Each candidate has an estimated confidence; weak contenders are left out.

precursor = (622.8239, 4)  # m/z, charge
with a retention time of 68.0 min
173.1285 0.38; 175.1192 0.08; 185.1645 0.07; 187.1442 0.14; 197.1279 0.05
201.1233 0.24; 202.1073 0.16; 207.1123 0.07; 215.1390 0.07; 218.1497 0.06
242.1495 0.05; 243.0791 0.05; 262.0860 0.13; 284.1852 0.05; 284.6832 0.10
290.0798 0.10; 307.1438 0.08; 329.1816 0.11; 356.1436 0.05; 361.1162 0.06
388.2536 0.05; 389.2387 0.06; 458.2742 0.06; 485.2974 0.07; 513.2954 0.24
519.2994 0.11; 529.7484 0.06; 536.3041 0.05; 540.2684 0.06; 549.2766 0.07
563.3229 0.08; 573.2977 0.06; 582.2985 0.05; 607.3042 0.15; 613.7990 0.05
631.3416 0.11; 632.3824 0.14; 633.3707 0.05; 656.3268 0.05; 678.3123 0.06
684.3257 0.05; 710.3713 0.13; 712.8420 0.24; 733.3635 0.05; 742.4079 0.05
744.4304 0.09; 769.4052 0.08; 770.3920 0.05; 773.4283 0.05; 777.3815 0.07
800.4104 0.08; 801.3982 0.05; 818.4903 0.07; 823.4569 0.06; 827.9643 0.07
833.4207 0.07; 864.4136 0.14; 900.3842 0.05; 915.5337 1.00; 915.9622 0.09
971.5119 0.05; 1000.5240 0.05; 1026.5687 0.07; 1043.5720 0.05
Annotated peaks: y3 389.24, y4 536.30, y6 710.37, y7 823.46, b7 800.41, b10++ 582.30, b12++ 684.33, b13++ 712.84, b15++ 833.42, b10-H2O++ 573.30
Rank 1: LGHNQLHYLSM[Oxidation]GGLQISSFKLE - probable, 90%
Modifications: oxidation on M11
Formula: C111H174N30O33S
Calculated mass: 2487.2580 Da
Error: +3.4 ppm
Matched intensity: 13%
Protein: Galectin-2 (Lgals2, Q9CQW5)
Organism: Mus musculus
Likely co-fragmented peptide: C[Carbamidomethyl]EAFGWHTIIVDGHSVEELC[Carbamidomethyl]K, 4+, precursor 622.54. Ions: b2 290.08, y2 307.14, b3 361.12, y5 678.31, y6 777.38, y7 864.41

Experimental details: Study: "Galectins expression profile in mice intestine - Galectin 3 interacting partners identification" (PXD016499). Sample source (organism): Mus musculus. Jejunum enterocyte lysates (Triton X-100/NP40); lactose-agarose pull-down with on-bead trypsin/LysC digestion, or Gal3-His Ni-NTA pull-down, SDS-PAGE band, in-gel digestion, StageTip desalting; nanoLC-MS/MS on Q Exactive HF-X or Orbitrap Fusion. Experimental condition: strain: C57BL/6; material: jejunum enterocytes. Cleavage enzyme: trypsin. For these spectra the fragmentation method was HCD.